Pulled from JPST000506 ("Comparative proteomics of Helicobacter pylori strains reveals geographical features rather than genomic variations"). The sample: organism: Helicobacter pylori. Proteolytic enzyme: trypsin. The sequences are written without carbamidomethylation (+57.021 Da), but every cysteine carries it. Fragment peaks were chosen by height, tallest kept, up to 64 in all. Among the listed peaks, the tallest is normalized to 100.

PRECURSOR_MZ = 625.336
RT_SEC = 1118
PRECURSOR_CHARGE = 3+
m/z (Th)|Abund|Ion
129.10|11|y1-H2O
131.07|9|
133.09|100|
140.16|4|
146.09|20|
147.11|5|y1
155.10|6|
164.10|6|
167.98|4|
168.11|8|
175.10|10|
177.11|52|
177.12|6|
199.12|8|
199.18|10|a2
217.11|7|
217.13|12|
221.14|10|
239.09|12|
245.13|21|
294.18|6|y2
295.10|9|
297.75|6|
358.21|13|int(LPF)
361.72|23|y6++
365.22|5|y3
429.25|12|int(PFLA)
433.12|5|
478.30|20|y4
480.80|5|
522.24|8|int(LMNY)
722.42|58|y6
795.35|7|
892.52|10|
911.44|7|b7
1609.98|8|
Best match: ILMNYFEAGLPFLAFK (98%)
Modifications: none; Formula: C93H136N18O21S; Intensity explained: 34%; Stretches of unproven order: I1-E7, A8-L10, P11-F12